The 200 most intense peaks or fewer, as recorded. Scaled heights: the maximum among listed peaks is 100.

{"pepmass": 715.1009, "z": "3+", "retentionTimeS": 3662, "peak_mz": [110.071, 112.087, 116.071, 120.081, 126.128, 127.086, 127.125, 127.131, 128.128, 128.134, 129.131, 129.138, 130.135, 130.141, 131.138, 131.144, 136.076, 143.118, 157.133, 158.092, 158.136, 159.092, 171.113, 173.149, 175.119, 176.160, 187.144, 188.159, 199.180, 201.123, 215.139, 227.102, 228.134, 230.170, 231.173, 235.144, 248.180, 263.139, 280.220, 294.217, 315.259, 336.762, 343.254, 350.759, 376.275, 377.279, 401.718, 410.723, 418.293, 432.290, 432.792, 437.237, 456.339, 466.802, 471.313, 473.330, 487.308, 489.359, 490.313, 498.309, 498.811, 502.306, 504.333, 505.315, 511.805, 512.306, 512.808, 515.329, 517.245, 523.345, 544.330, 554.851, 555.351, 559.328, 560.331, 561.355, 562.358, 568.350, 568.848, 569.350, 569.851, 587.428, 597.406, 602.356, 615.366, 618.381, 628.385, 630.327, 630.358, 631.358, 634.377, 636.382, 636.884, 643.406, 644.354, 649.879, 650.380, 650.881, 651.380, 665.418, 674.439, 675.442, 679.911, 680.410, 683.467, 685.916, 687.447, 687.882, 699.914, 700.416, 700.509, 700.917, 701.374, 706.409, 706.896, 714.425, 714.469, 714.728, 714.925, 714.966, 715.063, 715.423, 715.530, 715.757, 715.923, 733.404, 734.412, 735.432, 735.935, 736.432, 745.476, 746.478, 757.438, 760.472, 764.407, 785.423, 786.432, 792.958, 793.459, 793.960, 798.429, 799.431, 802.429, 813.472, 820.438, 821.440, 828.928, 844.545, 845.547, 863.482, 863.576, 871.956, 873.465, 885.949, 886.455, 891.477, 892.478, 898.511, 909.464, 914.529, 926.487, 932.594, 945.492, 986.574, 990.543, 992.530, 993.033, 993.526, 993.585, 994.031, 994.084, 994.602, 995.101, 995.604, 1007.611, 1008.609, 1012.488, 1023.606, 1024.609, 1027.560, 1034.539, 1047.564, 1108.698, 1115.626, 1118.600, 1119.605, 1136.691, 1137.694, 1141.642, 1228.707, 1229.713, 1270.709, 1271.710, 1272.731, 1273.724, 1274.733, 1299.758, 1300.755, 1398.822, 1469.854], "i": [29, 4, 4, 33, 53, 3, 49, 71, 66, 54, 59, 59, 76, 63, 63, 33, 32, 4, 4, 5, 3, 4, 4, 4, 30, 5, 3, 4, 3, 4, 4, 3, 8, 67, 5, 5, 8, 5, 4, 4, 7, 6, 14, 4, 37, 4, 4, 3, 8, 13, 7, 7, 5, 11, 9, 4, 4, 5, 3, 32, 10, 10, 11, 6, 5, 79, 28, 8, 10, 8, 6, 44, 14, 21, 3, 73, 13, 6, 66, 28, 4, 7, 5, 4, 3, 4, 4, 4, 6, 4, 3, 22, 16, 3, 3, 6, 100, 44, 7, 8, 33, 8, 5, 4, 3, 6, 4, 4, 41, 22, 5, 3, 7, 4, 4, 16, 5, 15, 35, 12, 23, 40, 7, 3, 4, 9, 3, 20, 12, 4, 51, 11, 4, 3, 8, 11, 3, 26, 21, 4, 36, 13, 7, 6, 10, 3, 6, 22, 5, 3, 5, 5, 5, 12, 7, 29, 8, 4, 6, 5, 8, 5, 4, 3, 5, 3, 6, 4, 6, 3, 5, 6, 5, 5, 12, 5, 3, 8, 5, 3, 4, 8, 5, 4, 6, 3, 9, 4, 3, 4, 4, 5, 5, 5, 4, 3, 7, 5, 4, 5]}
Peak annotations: 650.380 [b6(2+)], 512.306 [b4(2+)], 130.135 [tag reporter], 561.355 [y3], 127.131 [tag reporter], 230.170 [cleaved tag], 568.848 [b5(2+)], 128.128 [tag reporter], 131.138 [tag reporter], 130.141 [tag reporter], 129.131 [tag reporter], 129.138 [tag reporter], 128.134 [tag reporter], 126.128 [tag reporter], 745.476 [y5], 127.125 [tag reporter], 650.881 [b6(2+) M+1], 699.914 [b7(2+)], 376.275 [y1], 131.144 [tag reporter], 674.439 [y4], 136.076 [immonium Y], 569.350 [b5(2+) M+1], 512.808 [b4(2+) M+1], 700.416 [b7(2+) M+1], 844.545 [y6], 735.432 [b8(2+)], 432.290 [b3(2+)], 562.358 [y3 M+1], 735.935 [b8(2+) M+1], 1007.611 [y7], 504.333 [y2], 746.478 [y5 M+1], 1136.691 [b5], 675.442 [y4 M+1], 1023.606 [b4], 1299.758 [b6], 651.380 [b6(2+) M+2], 587.428 [b1], 432.792 [b3(2+) M+1], 544.330 [y3-17], 263.139 [internal-YV], 1469.854 [b8], 995.604 [a4], 863.576 [b3], 235.144 [internal-YV-28], 845.547 [y6 M+1], 1008.609 [y7 M+1], 1300.755 [b6 M+1], 231.173 [cleaved tag M+1], 1108.698 [a5], 1024.609 [b4 M+1], 700.509 [b2], 171.113 [internal-VA], 294.217 [b1(2+)], 487.308 [y2-17], 350.759 [b2(2+)], 1398.822 [b7], 1137.694 [b5 M+1], 377.279 [y1 M+1], 736.432 [b8(2+) M+2], 143.118 [internal-VA-28], 569.851 [b5(2+) M+2], 700.917 [b7(2+) M+2]
Peptide call: [+229.1629]-K[+229.1629]LYC[+57.0215]IYVAIGQK[+229.1629], probability 0.99
Modified residues: a TMT 6/10/11-plex tag on the N-terminus, a TMT 6/10/11-plex tag on K1, carbamidomethylation on C4 and a TMT 6/10/11-plex tag on K12
Formula: C92[13C]12H170N19[15N]3O23S
Monoisotopic mass: 2142.2844 Da
Bond coverage: 11 of 11
Protein: ATP synthase F(1) complex subunit alpha, mitochondrial (Atp5f1a, Q03265)
Protein's organism: Mus musculus
Neutral mass: 2142.281 Da
Residues whose order the peaks leave open: none

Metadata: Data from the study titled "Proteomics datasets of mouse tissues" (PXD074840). The sample was sourced from Mus musculus. The sample was digested using trypsin. These are HCD spectra acquired on Orbitrap Exploris 240.